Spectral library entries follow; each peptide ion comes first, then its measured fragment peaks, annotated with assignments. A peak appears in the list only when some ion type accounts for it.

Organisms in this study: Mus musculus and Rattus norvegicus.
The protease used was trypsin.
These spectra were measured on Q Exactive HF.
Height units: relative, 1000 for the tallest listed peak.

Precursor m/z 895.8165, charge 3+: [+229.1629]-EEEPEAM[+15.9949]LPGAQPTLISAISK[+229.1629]
155.081 : 507 PG internal
171.112 : 108 PT-28 internal
181.096 : 378 PT-18 internal
183.112 : 33 IS-18 internal
187.143 : 56 TL-28 internal
197.127 : 31 TL-18 internal
198.122 : 83 QP-28 internal
199.107 : 208 PT internal
201.122 : 38 IS internal
209.091 : 67 EP-18 internal
215.138 : 46 TL internal
219.078 : 46 AM[+15.9949] internal
226.117 : 396 QP internal
227.101 : 115 EP internal
230.169 : 541 whole tag
257.123 : 34 GAQ internal
268.164 : 34 LPG internal
294.179 : 175 PTL-18 internal
298.138 : 100 PEA internal
312.190 : 140 PTL internal
331.216 : 142 a1
354.175 : 656 PGAQ internal
359.210 : 314 b1
376.273 : 404 y1
425.274 : 60 PTLI internal
445.172 : 35 PEAM[+15.9949] internal
460.258 : 148 a2
463.305 : 716 y2
488.253 : 420 b2
552.275 : 38 PGAQPT internal
576.388 : 404 y3
579.864 : 52 y9^2+
589.300 : 238 a3
599.285 : 44 b3-18
617.294 : 1000 b3
634.888 : 53 y10-18^2+
647.425 : 247 y4
714.348 : 109 b4
734.457 : 710 y5
747.937 : 43 y13-17^2+
756.451 : 187 y13^2+
812.992 : 39 y14^2+
815.393 : 208 a5
825.376 : 35 b5-18
843.388 : 578 b5
847.540 : 361 y6
886.430 : 72 a6
914.426 : 499 b6
960.623 : 88 y7
997.461 : 187 b7-64
1061.461 : 496 b7
1061.673 : 44 y8
1110.547 : 149 b8-64
1140.711 : 39 y9-18
1158.724 : 734 y9
1174.544 : 810 b8
1269.759 : 35 y10-17
1286.776 : 52 y10
1328.615 : 36 b10
1399.656 : 104 b11
1414.843 : 34 y12
1511.894 : 129 y13
1527.710 : 207 b12
Match confidence: 0.99

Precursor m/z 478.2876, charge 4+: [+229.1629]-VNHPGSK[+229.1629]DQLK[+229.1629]
110.071 : 792 Imm-H
155.081 : 84 PG internal
230.169 : 1000 whole tag
242.112 : 16 PGS internal
290.673 : 18 b3^2+
301.242 : 195 a1
329.236 : 330 b1
376.273 : 370 y1
415.285 : 122 a2
431.912 : 55 b8^3+
443.279 : 557 b2
444.272 : 389 y8^3+
473.291 : 23 K[+229.1629]D internal
474.597 : 22 b9^3+
474.934 : 26 b9^3+ M+1
489.357 : 182 y2
502.316 : 58 GSK[+229.1629] internal
545.354 : 25 y5^2+
552.343 : 229 a3
560.323 : 24 SK[+229.1629]D internal
563.312 : 68 b3-17
580.337 : 445 b3
588.870 : 22 y6^2+
600.387 : 80 y3-17
617.375 : 179 y7^2+
617.416 : 89 y3
665.904 : 403 y8^2+
714.394 : 33 PGSK[+229.1629]D internal
732.442 : 29 y4
Match confidence: 0.99